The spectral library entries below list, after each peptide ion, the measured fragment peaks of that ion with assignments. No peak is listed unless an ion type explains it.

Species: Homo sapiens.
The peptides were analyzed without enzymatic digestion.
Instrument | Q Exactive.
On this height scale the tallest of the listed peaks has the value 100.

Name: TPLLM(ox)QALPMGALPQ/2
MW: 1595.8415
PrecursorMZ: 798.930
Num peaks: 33
130.050 1 y1-NH3
147.076 11 y1
211.144 1 int(PL)
227.103 4 y2-NH3
244.129 100 y2
286.122 6 int(PMG)
347.137 1 int(M(ox)QA)
357.211 4 y3
460.221 2 int(LM(ox)QA)
470.244 3 int(PMGAL)
471.262 3 int(PLLM(ox))
572.309 2 b5
599.321 4 int(PLLM(ox)Q)
670.358 5 int(PLLM(ox)QA)
700.366 3 b6
707.405 2 b7-CH4SO
713.365 2 y7
743.407 2 a7
753.398 3 b7-H2O
771.406 14 b7
820.495 5 b8-CH4SO
856.493 5 a8
866.477 11 b8-H2O
884.489 32 b8
981.547 5 b9
1112.570 1 b10
1169.602 3 b11
1176.641 1 b12-CH4SO
1222.622 1 b12-H2O
1240.644 9 b12
1289.721 1 b13-CH4SO
1335.719 2 b13-H2O
1353.723 4 b13
How sure: 99%

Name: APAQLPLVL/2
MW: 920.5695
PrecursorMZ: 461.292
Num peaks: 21
132.102 57 y1
141.102 3 a2
169.097 3 b2
231.170 17 y2
297.156 34 int(PAQ)
310.211 8 int(PLV)
368.192 19 b4
410.239 36 int(PAQL)
453.281 16 a5
463.268 3 b5-H2O
464.247 9 b5-NH3
481.276 78 b5
507.293 5 int(PAQLP)
578.328 34 b6
620.376 7 int(PAQLPL)
663.421 28 a7
674.390 11 b7-NH3
691.412 100 b7
762.490 4 a8
773.461 4 b8-NH3
790.481 15 b8
How sure: 98%

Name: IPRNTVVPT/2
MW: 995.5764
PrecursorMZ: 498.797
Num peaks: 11
199.107 4 y2-H2O
217.118 72 y2
316.187 2 y3
568.319 2 int(PRNTV)
582.337 7 b5
653.408 17 a6
667.387 6 int(PRNTVV)
681.405 32 b6
752.477 56 a7
780.469 100 b7
883.497 2 y8
How sure: 99%